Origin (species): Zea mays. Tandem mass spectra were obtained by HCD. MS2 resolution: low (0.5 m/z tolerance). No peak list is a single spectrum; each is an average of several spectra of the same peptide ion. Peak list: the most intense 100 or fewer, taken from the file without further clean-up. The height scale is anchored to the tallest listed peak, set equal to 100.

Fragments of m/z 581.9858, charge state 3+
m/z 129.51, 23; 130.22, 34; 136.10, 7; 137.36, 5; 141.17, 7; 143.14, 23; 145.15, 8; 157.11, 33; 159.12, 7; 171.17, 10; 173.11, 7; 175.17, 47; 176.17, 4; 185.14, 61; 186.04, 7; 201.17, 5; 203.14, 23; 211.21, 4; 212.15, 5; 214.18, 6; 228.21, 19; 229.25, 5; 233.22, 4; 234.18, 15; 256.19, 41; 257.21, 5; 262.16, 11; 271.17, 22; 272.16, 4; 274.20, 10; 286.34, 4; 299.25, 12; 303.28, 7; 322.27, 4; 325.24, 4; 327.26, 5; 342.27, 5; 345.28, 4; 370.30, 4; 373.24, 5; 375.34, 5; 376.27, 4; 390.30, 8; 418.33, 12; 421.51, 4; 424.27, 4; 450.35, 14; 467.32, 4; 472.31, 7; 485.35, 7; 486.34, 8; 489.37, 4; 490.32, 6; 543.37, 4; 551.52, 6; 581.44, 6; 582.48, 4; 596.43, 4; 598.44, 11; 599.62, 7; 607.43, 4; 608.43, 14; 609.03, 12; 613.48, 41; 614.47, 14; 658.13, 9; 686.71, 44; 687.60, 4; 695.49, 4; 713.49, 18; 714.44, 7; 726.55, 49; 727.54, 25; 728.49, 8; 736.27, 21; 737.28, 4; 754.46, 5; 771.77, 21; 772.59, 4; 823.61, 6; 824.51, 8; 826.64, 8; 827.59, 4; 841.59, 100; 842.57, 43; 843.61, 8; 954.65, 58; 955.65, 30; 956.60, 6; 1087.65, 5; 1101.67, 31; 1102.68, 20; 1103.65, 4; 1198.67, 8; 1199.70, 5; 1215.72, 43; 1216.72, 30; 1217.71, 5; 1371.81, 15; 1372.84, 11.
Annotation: 303.28 y_2 +RK, 450.35 y_3 +F, 613.48 y_4 +Y, 726.55 y_5 +I, 841.59 y_6 +D, 954.65 y_7 +I, 1101.67 y_8 +F, 551.52 y_8^2, 1215.72 y_9 +N, 608.43 y_9^2, 658.13 y_10^2 +V, 1371.81 y_11 +G, 686.71 y_11^2, 736.27 y_12^2 +V, 771.77 y_13^2 +A, 203.14 b_2 +TT, 274.20 b_3 +A, 373.24 b_4 +V, 322.27 b_7^2 +GVN, 130.22 y_1-NH3, 596.43 y_4-NH3, 823.61 y_6-H2O, 824.51 y_6-NH3, 185.14 b_2-H2O, 256.19 b_3-H2O, 175.17 a_2, 345.28 a_4, 136.10 immonium Y, 614.47 y_4 isotope, 727.54 y_5 isotope, 842.57 y_6 isotope, 955.65 y_7 isotope, 1102.68 y_8 isotope, 1216.72 y_9 isotope, 1372.84 y_11 isotope
Rank 1: TTAVGVNFIDIYFRK
Certainty: 99%
Competing matches: none found
Modifications: none
Calculated monoisotopic mass: 1742.9356 Da
Backbone bonds with an ion: 12 of 14
Order not shown by the fragments: R14-K15